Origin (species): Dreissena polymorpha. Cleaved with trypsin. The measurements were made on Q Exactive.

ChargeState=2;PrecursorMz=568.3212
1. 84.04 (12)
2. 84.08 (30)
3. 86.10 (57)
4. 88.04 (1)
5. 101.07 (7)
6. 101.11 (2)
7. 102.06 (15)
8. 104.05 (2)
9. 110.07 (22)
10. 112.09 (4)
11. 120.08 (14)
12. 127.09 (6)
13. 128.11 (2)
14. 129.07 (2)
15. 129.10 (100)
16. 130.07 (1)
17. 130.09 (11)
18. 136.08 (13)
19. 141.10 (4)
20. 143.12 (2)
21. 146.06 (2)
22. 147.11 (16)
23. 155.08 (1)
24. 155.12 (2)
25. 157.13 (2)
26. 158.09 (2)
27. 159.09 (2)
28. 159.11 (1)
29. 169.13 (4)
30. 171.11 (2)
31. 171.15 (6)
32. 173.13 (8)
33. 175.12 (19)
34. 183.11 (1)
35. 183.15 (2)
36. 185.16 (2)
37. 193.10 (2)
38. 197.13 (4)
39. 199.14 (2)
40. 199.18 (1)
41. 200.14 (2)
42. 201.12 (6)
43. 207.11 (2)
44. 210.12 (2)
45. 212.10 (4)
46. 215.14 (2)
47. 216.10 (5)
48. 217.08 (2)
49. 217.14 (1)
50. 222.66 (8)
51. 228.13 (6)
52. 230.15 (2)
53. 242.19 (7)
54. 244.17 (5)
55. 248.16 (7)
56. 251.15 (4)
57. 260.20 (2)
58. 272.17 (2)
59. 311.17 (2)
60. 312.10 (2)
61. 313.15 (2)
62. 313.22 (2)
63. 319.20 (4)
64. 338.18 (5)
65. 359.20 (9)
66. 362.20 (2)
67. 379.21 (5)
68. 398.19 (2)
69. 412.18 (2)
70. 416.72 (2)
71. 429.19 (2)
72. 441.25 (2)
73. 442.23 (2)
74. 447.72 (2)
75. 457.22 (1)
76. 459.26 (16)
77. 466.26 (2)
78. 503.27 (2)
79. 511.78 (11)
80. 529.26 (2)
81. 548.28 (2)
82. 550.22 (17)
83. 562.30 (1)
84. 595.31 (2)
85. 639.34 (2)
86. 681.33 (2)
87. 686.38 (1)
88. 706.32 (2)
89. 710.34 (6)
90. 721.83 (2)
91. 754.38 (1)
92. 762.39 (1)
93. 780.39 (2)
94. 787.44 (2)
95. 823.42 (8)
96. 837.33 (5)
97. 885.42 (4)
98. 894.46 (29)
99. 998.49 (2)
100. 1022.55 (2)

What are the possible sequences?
{"IKALDEFATK": "firm, 99%"}

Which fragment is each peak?
147.11 [y1]; 248.16 [y2]; 319.20 [y3]; 466.26 [y4]; 595.31 [y5]; 710.34 [y6]; 823.42 [y7]; 894.46 [y8]; 1022.55 [y9]; 511.78 [y9^2]; 242.19 [b2]; 313.22 [b3]; 129.10 [y1-H2O]; 130.09 [y1-NH3]; 230.15 [y2-H2O]; 503.27 [y9-NH3^2]; 84.04 [imm. E-H2O]; 84.08 [imm. K-NH3]; 86.10 [imm. L/I]; 88.04 [imm. D]; 101.11 [imm. K]; 102.06 [imm. E]; 120.08 [imm. F]

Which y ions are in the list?
y1, y2, y3, y4, y5, y6, y7, y8 and y9.

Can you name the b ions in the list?
b2 and b3.